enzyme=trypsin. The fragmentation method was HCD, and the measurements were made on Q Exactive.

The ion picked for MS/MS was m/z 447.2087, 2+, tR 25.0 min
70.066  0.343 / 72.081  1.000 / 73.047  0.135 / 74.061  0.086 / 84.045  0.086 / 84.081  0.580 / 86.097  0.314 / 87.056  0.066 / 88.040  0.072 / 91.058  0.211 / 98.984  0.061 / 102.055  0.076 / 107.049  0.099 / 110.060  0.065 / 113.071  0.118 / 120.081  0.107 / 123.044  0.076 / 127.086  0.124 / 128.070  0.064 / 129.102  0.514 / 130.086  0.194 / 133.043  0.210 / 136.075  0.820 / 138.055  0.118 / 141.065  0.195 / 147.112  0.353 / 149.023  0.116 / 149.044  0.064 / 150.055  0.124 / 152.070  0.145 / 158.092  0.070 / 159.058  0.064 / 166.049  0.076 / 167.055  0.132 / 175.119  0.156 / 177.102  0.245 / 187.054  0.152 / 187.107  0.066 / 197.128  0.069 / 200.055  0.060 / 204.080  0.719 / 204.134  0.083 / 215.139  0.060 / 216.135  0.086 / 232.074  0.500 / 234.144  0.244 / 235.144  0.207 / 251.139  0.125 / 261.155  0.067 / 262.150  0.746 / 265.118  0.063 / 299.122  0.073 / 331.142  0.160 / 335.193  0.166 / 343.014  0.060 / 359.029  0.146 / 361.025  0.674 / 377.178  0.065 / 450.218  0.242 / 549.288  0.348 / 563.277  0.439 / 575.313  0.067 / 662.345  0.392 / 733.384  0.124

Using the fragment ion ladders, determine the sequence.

With m/z 447.2087 and charge 2+, the precursor has a neutral mass of 892.403 Da.

Reading from the C-terminal end, the y series starts at water plus a proton (19.018):
y1 175.119: +156.101 = R
y2 262.150: +87.031 = S
y3 377.178: +115.028 = D
y? 563.277: +186.099 = a gap that fits W, or S + V (order open)
y? 662.345: +99.068 = V
y? 733.384: +71.039 = A
From the last y ion to the whole peptide (MH+): 160.03 = C(+57.02)

b ladder (N-terminus first), start = proton (1.007):
b2 232.074: +231.067 = a gap that fits A + C(+57.02) (order open)
b3 331.142: +99.068 = V

These steps get as far as C(cam)AV{186.099}DSR, leaving the gaps open.

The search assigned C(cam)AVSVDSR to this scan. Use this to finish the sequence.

SV weighs 186.100, for the gap of 186.099.
Total: 892.407 Da calculated, 892.403 Da from the precursor.

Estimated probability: 0.99
Marked peaks: imm V (72.081), y2 (262.150), a2 (204.080), b2 (232.074), y5 (563.277), y6 (662.345), a1 (133.043), b3 (331.142), y1 (175.119), y7 (733.384), imm D (88.040), y1-NH3 (158.092), y3 (377.178)